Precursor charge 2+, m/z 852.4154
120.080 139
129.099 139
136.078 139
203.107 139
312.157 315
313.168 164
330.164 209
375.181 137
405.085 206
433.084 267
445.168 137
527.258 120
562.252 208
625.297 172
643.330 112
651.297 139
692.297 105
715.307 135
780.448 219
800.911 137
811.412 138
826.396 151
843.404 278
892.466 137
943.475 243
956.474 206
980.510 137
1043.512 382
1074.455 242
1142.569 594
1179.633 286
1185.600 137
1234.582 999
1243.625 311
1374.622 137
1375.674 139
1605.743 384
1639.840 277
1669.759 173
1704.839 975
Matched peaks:
y5	715.307
y6 +K	843.404
y7 +L	956.474
y8 +S	1043.512
y9 +V	1142.569
y10 +T	1243.625
b3 +ETV	330.164
b5 +MT	562.252
y5-CH4SO	651.297
y10-CH4SO	1179.633
b3-H2O	312.157
imm(Y)	136.078
Rank 1: ETVMTVSLKYM[Oxidation]EEK
Match probability: 99%
Not ruled out: none
Modified residues: oxidation on M11
Calculated monoisotopic mass: 1702.8158 Da
Error: +0.3 ppm
Matched intensity: 33%
Bonds covered: 7 of 13

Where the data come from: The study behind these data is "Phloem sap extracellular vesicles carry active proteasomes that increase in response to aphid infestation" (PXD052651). The sample was obtained from Cucumis melo var. momordica. Experimental condition: material: phloem sap extracellular vesicles. Protease for the digest: trypsin. Source instrument: TripleTOF 5600.